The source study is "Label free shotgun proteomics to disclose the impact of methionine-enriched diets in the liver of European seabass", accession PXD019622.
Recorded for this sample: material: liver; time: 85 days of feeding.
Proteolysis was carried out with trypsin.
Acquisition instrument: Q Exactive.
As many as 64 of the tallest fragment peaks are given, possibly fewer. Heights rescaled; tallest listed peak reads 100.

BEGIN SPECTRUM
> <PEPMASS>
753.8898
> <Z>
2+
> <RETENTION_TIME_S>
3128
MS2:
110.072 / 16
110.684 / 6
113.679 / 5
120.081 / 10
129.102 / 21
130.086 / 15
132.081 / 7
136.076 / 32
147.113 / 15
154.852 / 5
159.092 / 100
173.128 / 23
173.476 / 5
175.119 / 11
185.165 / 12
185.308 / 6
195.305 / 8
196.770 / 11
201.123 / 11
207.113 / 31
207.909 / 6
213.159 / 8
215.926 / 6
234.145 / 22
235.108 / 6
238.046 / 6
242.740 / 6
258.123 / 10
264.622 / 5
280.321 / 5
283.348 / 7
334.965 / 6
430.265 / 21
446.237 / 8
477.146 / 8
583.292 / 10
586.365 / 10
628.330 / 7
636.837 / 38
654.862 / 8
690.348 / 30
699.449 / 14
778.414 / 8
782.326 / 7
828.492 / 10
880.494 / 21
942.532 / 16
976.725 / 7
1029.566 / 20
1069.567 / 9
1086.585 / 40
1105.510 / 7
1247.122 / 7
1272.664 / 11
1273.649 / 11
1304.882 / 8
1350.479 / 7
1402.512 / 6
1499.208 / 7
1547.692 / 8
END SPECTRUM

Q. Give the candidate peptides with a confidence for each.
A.
#1 YAWGSNELRPVSK 99%

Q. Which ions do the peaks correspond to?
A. y1-H2O = 129.10, y1-NH3 = 130.09, immonium Y = 136.08, y1 = 147.11, immonium W = 159.09, a2 = 207.11, y2 = 234.15, b2 = 235.11, int AW = 258.12, y4 = 430.27, y5 = 586.37, y11-NH3^2 = 628.33, y11^2 = 636.84, y6 = 699.45, y7 = 828.49, y8 = 942.53, y9 = 1029.57, y10-NH3 = 1069.57, y10 = 1086.59, y11 = 1272.66

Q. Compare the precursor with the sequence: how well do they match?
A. Calculated m/z: 753.8886; error: +1.6 ppm.

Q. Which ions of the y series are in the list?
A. y1, y2, y4, y5, y6, y7, y8, y9, y10 and y11.

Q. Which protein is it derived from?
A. alpha-1,2-Mannosidase (man1a1, A0A8C4EBJ8), residues 235 to 247.